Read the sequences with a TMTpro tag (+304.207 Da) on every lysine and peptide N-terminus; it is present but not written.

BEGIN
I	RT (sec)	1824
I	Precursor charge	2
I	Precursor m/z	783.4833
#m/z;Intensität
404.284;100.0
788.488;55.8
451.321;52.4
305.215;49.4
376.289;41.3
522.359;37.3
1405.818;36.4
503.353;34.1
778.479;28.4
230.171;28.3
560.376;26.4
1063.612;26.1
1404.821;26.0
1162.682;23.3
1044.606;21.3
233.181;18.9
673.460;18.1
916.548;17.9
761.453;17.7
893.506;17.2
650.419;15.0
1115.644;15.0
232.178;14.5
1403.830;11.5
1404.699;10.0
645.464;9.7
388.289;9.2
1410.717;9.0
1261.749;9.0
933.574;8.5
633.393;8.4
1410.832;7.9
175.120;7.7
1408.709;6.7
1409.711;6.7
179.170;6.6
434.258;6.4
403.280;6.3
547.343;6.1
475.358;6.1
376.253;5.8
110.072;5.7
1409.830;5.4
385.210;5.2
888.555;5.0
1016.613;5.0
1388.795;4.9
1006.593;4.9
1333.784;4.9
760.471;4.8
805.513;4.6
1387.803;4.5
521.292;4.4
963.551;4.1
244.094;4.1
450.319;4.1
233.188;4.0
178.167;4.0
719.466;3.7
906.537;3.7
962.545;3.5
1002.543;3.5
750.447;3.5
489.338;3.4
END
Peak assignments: 451.32 [y1] | 522.36 [y2] | 650.42 [y3] | 778.48 [y4] | 893.51 [y5] | 1006.59 [y6] | 1063.61 [y7] | 1162.68 [y8] | 404.28 [b1] | 503.35 [b2] | 560.38 [b3] | 673.46 [b4] | 788.49 [b5] | 916.55 [b6] | 1044.61 [b7] | 1115.64 [b8] | 633.39 [y3-17] | 760.47 [y4-18] | 761.45 [y4-17] | 376.29 [a1] | 475.36 [a2] | 645.46 [a4] | 888.56 [a6] | 1016.61 [a7] | 244.09 [internal DQ] | 385.21 [internal VGLD] | 305.22 [tag ion]
First choice: VVGLDQQAK - very strong, 99%
Calculated mass: 1564.9434 Da
Error: +5.5 ppm
Matched intensity: 67%
Bond coverage: 8 of 8
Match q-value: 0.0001
From protein: Mitochondrial ornithine transporter 1 (Slc25a15, Q9WVD5)
Taxon: Mus musculus

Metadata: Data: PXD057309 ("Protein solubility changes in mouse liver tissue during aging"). Sample from Mus musculus. Experimental condition: run type: fraction series; material: liver; fraction: 48. The protein sample was treated with trypsin for digestion. Measured on Orbitrap Exploris 480 (HCD).